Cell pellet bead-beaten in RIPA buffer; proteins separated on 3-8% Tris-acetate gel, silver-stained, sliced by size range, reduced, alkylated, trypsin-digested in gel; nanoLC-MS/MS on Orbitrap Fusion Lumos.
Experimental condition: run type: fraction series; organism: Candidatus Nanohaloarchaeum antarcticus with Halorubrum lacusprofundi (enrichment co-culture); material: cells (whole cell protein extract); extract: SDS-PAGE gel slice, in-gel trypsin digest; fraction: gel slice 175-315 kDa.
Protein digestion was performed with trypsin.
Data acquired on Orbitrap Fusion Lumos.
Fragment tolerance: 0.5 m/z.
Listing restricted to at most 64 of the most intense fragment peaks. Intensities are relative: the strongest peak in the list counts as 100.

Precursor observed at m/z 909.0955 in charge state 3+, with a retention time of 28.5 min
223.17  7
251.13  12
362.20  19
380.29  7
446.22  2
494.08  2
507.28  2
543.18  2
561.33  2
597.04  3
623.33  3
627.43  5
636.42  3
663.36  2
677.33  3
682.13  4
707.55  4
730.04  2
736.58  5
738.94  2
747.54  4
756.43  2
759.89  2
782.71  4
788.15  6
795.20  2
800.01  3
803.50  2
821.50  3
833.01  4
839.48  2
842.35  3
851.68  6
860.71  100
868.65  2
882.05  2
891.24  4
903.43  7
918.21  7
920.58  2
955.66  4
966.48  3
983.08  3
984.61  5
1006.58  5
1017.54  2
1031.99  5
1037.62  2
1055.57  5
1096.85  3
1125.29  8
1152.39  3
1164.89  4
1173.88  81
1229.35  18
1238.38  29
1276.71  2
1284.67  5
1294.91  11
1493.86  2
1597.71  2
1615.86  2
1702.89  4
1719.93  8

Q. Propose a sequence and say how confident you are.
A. HLEPGEVEDPESTITGNPAEYRER
Confidence in the match: 99%

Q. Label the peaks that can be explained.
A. 623.33 -> y4, 920.58 -> y7 +PAE, 597.04 -> y10²⁺ +TGN, 1493.86 -> y13 +STI, 747.54 -> y13²⁺, 1719.93 -> y15 +PE, 860.71 -> y15²⁺, 918.21 -> y16²⁺ +D, 1031.99 -> y18²⁺ +VE, 1096.85 -> y19²⁺ +E, 1173.88 -> y21²⁺ +PG, 1238.38 -> y22²⁺ +E, 1294.91 -> y23²⁺ +L, 251.13 -> b2 +HL, 380.29 -> b3 +E, 663.36 -> b6 +PGE, 1006.58 -> b9 +VED, 1017.54 -> y8-NH3, 1702.89 -> y15-NH3, 1229.35 -> y22-H2O²⁺, 362.20 -> b3-H2O, 223.17 -> a2

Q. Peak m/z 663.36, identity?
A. The identity of the m/z 663.36 peak is b6: the first 6 residues (HLEPGE), charge 1+.

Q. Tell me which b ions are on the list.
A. b2, b3, b6 and b9.

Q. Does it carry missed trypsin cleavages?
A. Cleavage did not occur after R22; the total is 1.